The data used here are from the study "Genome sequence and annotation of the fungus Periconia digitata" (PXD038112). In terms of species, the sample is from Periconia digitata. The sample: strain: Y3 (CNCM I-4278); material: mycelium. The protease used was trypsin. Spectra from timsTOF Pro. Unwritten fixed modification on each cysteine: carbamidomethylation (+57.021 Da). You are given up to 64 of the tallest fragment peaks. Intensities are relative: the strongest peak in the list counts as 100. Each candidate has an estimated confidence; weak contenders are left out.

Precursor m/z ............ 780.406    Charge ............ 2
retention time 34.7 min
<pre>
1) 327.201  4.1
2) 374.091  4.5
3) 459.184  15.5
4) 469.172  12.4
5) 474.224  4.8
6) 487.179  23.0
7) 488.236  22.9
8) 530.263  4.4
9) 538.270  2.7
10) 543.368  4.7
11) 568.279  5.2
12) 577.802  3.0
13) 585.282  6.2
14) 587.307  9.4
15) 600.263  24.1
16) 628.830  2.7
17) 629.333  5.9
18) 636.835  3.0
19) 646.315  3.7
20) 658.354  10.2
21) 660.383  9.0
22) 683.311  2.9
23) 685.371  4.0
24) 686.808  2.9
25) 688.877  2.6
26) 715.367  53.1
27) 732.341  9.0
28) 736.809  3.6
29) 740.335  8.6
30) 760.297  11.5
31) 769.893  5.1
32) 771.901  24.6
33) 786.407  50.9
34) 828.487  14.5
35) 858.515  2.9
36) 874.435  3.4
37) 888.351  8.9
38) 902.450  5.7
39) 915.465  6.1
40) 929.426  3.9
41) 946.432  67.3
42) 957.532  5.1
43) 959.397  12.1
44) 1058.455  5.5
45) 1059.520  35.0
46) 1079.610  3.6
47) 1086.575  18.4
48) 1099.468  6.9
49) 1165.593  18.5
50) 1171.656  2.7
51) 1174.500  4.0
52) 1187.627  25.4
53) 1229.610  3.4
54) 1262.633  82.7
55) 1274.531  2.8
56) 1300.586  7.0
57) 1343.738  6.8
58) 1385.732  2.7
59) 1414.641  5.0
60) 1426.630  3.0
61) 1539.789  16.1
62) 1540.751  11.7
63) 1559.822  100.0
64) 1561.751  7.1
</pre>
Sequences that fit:
1) TGTLTEEGLDVLGVR (confidence 0.90)
Modified residues: none | Theoretical neutral mass: 1558.8203 Da | Share of listed intensity explained: 26% | Cleavages seen: 8 of 14 | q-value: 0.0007 | Protein: Cation-transporting ATPase (PDIGIT_LOCUS6425, A0A9W4UE73) | Protein's organism: Periconia digitata
Fragment annotation: y5 (543.368), b6-H2O (585.282), b7 (732.341), precursor-NH3(2+) (771.901), y8 (828.487), b9 (902.450), y9 (957.532), y10 (1086.575), y11 (1187.627), b12 (1229.610), b14 (1385.732), precursor (1559.822)